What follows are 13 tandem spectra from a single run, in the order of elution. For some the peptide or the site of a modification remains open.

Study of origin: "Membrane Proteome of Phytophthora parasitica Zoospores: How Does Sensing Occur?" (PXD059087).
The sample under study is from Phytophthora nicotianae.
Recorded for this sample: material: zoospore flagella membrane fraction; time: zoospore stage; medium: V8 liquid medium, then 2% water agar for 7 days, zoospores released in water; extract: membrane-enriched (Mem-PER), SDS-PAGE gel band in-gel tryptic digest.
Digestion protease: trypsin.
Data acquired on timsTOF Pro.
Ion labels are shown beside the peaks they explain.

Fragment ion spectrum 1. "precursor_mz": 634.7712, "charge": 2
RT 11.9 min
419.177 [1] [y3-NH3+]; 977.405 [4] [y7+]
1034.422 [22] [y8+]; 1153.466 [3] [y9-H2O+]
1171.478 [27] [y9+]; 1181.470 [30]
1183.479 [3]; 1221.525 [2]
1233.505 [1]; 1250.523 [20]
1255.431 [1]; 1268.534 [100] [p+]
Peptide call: PHGSC(cam)FFC(cam)TR
Certainty: 0.90
Theoretical neutral mass: 1267.5226 Da
Mass error: +4.1 ppm
Share of listed intensity explained: 73%

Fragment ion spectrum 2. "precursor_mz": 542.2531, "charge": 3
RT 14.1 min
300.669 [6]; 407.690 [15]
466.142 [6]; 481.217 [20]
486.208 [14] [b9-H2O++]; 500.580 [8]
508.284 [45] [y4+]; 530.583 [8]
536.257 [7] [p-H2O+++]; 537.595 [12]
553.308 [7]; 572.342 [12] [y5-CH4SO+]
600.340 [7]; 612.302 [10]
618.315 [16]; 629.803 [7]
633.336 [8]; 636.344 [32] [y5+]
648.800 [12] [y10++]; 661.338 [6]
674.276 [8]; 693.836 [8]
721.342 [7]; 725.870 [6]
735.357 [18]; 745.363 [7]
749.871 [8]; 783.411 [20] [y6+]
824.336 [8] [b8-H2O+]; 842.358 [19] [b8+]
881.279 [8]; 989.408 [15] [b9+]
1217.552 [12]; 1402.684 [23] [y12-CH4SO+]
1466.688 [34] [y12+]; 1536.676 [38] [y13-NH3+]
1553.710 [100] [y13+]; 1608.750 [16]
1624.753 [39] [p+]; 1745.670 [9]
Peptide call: ASGIHDC(cam)TFQTIM(ox)K
Certainty: 0.85
Other candidates: another sequence or form - 0.15
Theoretical neutral mass: 1623.7385 Da
Mass error: -0.6 ppm
Share of listed intensity explained: 63%
Organism: Phytophthora nicotianae

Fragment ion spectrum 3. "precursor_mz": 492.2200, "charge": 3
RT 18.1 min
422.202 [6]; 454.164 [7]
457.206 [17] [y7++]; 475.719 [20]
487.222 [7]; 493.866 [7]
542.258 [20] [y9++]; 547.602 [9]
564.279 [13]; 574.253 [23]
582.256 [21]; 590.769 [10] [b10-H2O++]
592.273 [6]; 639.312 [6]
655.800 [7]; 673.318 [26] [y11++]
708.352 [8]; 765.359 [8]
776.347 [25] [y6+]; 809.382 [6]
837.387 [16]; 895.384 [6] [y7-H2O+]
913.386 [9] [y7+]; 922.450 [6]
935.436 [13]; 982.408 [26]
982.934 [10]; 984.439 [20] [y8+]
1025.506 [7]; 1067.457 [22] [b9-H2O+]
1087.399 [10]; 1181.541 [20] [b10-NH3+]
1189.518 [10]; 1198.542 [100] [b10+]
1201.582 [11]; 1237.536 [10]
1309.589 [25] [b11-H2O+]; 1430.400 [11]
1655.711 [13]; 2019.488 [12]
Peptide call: EFDVAHDRDLEE
Certainty: 0.99
Theoretical neutral mass: 1473.6372 Da
Mass error: +0.7 ppm
Share of listed intensity explained: 49%

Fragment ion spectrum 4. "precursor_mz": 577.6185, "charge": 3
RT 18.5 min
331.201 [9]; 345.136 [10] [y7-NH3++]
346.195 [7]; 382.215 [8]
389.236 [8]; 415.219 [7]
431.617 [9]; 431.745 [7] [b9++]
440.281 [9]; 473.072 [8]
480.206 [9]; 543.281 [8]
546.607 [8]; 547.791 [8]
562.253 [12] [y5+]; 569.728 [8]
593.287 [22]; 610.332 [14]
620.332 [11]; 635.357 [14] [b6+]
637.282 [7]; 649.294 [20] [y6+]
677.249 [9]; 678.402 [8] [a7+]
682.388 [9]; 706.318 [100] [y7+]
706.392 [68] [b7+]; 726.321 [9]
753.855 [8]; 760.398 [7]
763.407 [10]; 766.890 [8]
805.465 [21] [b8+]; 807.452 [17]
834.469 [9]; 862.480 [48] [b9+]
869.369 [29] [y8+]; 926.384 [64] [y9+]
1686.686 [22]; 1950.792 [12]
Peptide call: LDHGVLAVGYGSDN(deam)GQK
Certainty: 0.70
Other candidates: LDHGVLAVGYGSDNGQ(deam)K - 0.15
Same sequence; the site is what is uncertain.

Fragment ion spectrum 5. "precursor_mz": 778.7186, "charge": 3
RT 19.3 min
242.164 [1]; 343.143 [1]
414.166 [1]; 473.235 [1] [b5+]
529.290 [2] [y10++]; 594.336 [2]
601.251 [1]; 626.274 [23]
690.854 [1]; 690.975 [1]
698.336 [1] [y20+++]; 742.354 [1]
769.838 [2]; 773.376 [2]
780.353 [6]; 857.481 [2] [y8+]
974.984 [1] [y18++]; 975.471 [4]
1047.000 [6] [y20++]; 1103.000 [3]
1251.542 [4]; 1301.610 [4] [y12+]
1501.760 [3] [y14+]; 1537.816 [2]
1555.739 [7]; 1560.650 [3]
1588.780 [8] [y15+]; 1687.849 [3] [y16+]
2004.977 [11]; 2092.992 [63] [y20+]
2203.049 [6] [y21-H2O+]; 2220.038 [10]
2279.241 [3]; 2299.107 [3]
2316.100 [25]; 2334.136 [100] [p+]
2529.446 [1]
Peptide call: LQSGSC(pam)VSLSEDAEGEGKPTLR
Certainty: 0.40
Other candidates: another sequence or form - 0.60

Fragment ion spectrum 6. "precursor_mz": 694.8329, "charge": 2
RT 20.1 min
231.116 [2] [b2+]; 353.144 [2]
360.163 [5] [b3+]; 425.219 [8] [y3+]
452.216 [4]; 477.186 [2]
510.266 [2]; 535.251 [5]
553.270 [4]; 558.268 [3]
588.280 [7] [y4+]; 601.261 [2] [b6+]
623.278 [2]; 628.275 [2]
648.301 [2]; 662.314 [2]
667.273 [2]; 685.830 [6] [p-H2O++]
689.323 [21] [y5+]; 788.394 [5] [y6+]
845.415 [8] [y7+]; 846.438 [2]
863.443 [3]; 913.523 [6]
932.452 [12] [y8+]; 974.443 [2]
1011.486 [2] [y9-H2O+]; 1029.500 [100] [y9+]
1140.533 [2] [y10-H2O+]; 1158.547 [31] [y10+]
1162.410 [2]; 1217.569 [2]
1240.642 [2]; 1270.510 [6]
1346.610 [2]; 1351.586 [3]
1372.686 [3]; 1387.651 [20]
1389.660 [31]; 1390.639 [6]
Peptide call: MVEPSGVTYSYR
Certainty: 0.99
Theoretical neutral mass: 1387.6442 Da
Mass error: +5.1 ppm
Share of listed intensity explained: 64%
Organism: Phytophthora nicotianae

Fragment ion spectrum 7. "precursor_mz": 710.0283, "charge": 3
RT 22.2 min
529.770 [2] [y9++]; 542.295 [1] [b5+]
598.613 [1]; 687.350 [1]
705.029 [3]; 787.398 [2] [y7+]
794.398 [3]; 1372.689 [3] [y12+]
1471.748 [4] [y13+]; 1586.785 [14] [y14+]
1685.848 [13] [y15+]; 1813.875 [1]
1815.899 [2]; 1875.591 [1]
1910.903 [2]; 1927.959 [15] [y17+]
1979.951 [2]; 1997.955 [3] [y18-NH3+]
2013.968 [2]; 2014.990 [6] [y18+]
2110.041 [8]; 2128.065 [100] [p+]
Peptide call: ISNQVDVSNLRDPETDAVR
Certainty: 0.99
Theoretical neutral mass: 2127.0556 Da
Mass error: +3.5 ppm
Share of listed intensity explained: 86%
Organism: Phytophthora nicotianae

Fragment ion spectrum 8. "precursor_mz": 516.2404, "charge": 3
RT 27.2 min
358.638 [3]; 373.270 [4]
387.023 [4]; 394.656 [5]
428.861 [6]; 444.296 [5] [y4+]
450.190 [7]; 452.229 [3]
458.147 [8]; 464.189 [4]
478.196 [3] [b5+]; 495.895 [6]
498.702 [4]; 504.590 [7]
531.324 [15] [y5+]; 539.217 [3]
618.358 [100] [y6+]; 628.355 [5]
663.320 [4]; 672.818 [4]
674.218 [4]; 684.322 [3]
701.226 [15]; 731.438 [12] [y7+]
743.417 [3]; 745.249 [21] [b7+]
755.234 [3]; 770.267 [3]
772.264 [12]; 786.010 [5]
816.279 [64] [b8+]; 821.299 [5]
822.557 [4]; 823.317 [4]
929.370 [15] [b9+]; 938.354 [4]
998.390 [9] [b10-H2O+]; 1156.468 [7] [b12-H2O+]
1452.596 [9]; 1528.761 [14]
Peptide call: GFGTDENALSSAVVR plus an aluminium ion in place of three protons (+23.958 Da), site not determined
Certainty: 0.40
Other candidates: another sequence or form - 0.60

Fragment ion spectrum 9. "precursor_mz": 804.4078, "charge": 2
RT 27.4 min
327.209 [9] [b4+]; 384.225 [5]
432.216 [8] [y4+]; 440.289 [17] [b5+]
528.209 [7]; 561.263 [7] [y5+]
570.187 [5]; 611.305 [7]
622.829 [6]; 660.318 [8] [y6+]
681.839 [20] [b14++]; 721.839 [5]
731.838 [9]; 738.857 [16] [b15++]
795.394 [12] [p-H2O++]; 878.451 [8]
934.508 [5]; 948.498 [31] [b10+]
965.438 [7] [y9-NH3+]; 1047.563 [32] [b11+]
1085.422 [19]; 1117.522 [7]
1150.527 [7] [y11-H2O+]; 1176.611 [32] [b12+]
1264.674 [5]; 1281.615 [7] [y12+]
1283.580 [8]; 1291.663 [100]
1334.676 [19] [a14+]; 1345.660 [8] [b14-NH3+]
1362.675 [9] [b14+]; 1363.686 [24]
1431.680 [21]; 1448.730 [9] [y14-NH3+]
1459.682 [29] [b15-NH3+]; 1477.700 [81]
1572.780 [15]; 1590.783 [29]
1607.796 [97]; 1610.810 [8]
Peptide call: AAAILGEHNAVEDANL
Certainty: 0.90
Theoretical neutral mass: 1606.7951 Da
Mass error: +3.7 ppm
Share of listed intensity explained: 38%

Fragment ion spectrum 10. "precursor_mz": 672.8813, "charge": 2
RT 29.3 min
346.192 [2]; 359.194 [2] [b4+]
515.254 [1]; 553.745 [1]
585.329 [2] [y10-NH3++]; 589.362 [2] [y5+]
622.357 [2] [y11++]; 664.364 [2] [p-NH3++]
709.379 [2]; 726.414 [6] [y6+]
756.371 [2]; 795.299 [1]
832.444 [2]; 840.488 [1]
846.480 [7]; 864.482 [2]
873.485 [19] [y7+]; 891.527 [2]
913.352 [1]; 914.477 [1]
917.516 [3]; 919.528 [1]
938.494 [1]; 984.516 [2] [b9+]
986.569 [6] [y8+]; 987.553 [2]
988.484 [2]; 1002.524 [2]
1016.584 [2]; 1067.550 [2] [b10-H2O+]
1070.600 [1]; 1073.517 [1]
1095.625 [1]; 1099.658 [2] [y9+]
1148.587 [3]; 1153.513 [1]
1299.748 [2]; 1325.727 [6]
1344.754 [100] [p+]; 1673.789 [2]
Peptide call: TGSLIFHDITLK
Certainty: 0.99
Theoretical neutral mass: 1343.7449 Da
Mass error: +2.3 ppm
Share of listed intensity explained: 72%

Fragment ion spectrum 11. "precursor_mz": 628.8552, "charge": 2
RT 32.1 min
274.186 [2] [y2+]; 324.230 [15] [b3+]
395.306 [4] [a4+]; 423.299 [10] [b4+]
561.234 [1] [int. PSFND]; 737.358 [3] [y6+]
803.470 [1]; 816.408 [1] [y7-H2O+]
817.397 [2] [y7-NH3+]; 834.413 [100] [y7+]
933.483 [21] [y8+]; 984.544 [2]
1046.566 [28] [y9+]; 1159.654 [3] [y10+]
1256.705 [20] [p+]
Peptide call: PILVPSFNDVR
Certainty: 0.99
Theoretical neutral mass: 1255.6925 Da
Mass error: +2.7 ppm
Share of listed intensity explained: 99%
Organism: Phytophthora nicotianae

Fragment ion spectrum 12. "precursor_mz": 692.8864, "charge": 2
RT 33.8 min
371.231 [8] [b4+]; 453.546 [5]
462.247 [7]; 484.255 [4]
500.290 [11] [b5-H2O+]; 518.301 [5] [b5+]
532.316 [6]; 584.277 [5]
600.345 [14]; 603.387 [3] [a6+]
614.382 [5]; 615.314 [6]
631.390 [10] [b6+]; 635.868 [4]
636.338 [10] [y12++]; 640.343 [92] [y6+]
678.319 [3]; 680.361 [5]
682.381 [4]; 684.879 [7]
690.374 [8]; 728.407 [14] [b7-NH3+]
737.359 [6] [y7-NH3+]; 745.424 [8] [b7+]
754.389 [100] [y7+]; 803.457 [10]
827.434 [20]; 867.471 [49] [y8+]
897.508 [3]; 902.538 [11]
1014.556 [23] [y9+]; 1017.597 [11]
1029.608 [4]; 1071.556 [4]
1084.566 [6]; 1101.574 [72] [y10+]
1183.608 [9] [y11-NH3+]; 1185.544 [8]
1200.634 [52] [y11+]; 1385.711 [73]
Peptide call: LAVSFLNPTLN(-nh3)GR
Certainty: 0.70
Other candidates: another sequence or form - 0.30

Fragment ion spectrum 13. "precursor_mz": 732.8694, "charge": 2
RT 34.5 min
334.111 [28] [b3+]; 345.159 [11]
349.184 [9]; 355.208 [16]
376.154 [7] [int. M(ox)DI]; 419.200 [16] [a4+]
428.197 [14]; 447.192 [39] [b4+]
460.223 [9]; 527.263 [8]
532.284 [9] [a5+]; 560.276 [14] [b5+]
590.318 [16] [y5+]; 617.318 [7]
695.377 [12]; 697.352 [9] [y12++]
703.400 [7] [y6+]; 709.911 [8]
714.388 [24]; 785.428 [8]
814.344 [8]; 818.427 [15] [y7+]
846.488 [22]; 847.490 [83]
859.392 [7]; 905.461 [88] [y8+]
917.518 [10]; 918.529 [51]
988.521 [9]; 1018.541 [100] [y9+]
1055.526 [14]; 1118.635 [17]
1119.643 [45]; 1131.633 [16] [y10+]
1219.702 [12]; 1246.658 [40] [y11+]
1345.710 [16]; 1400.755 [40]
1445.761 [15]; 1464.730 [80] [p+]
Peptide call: AM(ox)DILSDILQN(deam)SK
Certainty: 0.50
Other candidates: AM(ox)DILSDILQ(deam)NSK - 0.45
Same sequence; the site is what is uncertain.